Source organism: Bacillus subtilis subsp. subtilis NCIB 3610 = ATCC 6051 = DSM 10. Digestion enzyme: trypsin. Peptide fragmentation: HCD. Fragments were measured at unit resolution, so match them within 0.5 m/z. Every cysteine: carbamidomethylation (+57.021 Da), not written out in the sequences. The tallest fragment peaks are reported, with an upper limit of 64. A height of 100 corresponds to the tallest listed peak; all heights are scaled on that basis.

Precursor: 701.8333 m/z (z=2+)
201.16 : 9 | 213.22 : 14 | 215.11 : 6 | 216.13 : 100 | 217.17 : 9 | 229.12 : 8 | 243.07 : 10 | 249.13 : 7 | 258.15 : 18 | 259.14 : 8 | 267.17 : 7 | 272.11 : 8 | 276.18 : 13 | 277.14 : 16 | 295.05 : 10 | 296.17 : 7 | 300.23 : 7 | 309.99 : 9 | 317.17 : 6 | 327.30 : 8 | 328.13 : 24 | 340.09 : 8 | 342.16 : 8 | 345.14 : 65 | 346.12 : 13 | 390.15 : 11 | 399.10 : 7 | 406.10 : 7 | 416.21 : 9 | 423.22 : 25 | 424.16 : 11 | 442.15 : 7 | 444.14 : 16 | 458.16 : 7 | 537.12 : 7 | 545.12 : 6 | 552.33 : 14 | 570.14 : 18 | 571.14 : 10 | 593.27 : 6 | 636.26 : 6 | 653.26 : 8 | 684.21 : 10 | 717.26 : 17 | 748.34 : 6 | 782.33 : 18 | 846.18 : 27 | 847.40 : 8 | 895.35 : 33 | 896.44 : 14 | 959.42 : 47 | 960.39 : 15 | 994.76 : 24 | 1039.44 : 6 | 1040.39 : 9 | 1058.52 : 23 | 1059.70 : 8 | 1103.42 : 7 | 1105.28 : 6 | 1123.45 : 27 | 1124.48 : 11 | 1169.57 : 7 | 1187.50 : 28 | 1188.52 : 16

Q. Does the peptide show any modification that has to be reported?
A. Yes. What should be reported: oxidation on M7.

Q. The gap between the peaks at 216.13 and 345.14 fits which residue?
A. Gap of 129.01 observed, consistent with residue mass 129.04 for glutamate (E).

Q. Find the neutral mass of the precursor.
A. Subtract 1.00728 from the m/z and multiply the result by 2: 1401.652 Da.

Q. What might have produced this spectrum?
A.
* SQEVLEM(+15.99)FFEK, secure, 99%

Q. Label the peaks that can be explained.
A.
ion	m/z
y2	276.18
y3	423.22
y4	570.14
y5	717.26
y7	959.42
y8	1058.52
y9	1187.50
b2	216.13
b3	345.14
b4	444.14
y2-18	258.15
y3-17	406.10
y4-18	552.33
y9-18	1169.57
b3-17	328.13
a3	317.17
a4	416.21
y7 13C	960.39
y8 13C	1059.70
y9 13C	1188.52

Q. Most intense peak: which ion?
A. At m/z 216.13: b2, corresponding to the first 2 residues (SQ), charge 1+.

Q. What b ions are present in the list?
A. b2, b3 and b4.

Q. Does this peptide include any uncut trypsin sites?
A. It has none.